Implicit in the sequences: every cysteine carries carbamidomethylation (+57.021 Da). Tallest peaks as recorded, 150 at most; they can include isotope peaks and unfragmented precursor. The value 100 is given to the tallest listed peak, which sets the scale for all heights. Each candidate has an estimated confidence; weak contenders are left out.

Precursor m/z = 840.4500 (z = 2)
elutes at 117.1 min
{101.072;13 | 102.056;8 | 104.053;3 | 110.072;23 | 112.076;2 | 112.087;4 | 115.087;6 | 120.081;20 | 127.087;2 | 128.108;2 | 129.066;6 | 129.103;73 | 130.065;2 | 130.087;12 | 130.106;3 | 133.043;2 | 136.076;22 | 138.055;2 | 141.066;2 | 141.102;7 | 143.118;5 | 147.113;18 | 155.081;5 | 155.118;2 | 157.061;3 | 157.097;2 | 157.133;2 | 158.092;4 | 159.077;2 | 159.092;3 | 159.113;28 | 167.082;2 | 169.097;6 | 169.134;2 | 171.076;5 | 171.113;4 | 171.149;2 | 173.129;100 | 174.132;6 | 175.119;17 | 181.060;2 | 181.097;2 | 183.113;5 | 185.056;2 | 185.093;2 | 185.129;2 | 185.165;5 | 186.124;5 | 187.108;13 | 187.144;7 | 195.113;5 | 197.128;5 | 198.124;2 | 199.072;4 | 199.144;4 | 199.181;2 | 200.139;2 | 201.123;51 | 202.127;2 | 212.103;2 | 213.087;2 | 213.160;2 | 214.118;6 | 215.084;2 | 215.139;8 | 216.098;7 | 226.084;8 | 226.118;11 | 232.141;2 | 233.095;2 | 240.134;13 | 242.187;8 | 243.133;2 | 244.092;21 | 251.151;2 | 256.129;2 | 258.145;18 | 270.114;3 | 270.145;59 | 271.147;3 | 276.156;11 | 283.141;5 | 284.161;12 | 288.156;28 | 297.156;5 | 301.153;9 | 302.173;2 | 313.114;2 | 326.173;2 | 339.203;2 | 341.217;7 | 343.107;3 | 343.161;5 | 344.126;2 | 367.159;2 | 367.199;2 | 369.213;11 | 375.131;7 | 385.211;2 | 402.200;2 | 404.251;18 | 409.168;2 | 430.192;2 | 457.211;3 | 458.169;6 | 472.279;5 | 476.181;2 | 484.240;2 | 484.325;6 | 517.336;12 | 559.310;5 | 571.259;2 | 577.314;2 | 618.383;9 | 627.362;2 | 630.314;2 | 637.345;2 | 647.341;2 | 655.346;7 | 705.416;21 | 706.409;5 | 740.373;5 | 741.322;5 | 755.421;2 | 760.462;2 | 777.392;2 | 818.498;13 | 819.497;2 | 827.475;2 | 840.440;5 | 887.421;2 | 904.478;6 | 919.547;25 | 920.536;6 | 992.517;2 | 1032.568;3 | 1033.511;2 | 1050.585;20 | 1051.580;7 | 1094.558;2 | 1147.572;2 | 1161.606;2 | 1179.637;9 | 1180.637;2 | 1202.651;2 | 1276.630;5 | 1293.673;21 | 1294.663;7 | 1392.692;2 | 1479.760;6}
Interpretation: SLSVNEMTLSTLKEK (very high)
Formula: C71H126N18O26S
Intensity explained: 66%
Backbone bonds with an ion: 13 of 14
Protein match: Dihydropyrimidine dehydrogenase [NADP(+)] (DPYD, Q12882)
Residues: 260-274
Taxon: Homo sapiens
Observed mass: 1678.885 Da
Fragment matches:
ion	m/z
a2	173.129
y1-H2O	129.103
b3-H2O	270.145
b2	201.123
b3	288.156
internal SV-CO	159.113
y8	919.547
y11	1293.673
internal NE	244.092
y6	705.416
y9	1050.585
y1	147.113
y3	404.251
y2-H2O	258.145
y7	818.498
internal SV	187.108
y1-NH3	130.087
y4	517.336
internal TLS-H2O	284.161
b4-H2O	369.213
y2	276.156
y10	1179.637
internal SVN	301.153
y5	618.383
internal TL	215.139
internal NE-H2O	226.084
imm(E)	102.056
internal LK	242.187
internal NEM	375.131
internal TL-CO	187.144
y9 M+1	1051.580
internal NE-CO	216.098
internal SV-H2O	169.097
internal VN	214.118
a2 M+1	174.132
b2-H2O	183.113
internal VN-CO	186.124
internal VNE	343.161
internal SVN-H2O	283.141
internal TL-H2O	197.128
internal TLKE	472.279
y9-H2O	1032.568
b3-H2O M+1	271.147
imm(M)	104.053
y1-H2O M+1	130.106
internal NEMT	476.181
b2 M+1	202.127
y11++	647.341
internal SVNE	430.192
y10 M+1	1180.637
b5-NH3	484.240
y7 M+1	819.497
internal MT	233.095
b6	630.314
internal TLS	302.173
internal MT-H2O	215.084

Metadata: Biological source: Homo sapiens. The sample: material: peripheral blood mononuclear cells; treatment: untreated control; extract: cytoplasmic proteins; method: LC-MS/MS, Q Exactive. Proteins were proteolysed with trypsin. MS2 fragmentation method: HCD.